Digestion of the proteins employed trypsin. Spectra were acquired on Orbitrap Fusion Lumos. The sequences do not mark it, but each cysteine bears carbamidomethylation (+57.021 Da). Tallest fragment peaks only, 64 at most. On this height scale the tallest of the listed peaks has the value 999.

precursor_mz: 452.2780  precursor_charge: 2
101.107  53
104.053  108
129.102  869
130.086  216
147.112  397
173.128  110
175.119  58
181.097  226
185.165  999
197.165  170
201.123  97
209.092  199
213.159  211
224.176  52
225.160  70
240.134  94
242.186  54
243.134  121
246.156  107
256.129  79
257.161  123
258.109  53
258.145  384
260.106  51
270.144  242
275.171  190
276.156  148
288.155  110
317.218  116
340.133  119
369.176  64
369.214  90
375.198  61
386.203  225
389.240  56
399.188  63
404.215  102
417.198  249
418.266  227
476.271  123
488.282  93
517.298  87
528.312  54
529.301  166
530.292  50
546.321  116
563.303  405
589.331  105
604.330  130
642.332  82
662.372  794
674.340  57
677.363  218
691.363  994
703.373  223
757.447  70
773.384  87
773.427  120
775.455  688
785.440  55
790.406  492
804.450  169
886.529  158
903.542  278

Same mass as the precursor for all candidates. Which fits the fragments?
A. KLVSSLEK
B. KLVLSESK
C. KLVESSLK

Option A: KLVSSLEK. b and y ion matches: 9 for A, 6 for B and 6 for C.

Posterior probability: 99%
Marked peaks: 101.107 [a1+]; 129.102 [y1-H2O+]; 130.086 [y1-NH3+]; 147.112 [y1+]; 224.176 [b2-H2O+]; 225.160 [b2-NH3+]; 242.186 [b2+]; 258.145 [y2-H2O+]; 270.144 [SSL-H2O internal]; 276.156 [y2+]; 288.155 [SSL internal]; 389.240 [y3+]; 417.198 [SSLE internal]; 476.271 [y4+]; 563.303 [y5+]; 662.372 [y6+]; 757.447 [b7+]; 775.455 [y7+]